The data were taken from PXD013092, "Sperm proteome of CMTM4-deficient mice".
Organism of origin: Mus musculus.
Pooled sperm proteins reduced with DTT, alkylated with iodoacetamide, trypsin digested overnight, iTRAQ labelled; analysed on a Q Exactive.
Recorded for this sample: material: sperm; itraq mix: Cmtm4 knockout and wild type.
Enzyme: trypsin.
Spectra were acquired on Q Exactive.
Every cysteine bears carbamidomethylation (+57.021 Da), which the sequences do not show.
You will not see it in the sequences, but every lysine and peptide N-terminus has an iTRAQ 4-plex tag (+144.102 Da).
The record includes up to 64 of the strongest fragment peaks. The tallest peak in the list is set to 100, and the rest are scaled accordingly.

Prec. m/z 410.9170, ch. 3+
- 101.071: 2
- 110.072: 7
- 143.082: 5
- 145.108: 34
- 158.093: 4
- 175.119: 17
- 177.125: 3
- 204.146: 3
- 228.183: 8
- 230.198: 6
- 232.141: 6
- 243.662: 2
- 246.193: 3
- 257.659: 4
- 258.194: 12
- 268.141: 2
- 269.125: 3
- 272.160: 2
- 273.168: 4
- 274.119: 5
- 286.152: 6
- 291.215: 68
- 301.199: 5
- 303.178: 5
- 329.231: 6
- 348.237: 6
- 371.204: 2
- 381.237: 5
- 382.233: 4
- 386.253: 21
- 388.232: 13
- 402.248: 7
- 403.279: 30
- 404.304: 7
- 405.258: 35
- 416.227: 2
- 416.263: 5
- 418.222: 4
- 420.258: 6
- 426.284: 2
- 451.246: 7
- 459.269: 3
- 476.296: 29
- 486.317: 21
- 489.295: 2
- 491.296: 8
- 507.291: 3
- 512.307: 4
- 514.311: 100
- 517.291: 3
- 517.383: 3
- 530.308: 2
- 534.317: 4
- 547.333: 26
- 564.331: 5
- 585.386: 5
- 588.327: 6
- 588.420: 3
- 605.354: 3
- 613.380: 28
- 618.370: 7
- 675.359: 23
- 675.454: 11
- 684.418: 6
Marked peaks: imm(Q) at 101.07; int(AA) at 143.08; cleaved tag at 145.11; a1 at 230.20; b1 at 258.19; y1 at 291.22; b2 at 329.23; b3 at 386.25; y2-17 at 388.23; y2 at 405.26; y3-17 at 459.27; y3 at 476.30; a4 at 486.32; b4 at 514.31; y4-17 at 530.31; y4 at 547.33; a5 at 585.39; b5 at 613.38; y5 at 618.37; b6 at 684.42
First choice: IAGQVAAANK
Assignment confidence: 0.99
Alternatives: none
PTMs: only the fixed ones; Monoisotopic mass: 1229.7336 Da; Matched intensity: 63%; Bond coverage: 9 of 9; From protein: Small ribosomal subunit protein eS19 (Rps19, Q9CZX8); Observed mass: 1229.729 Da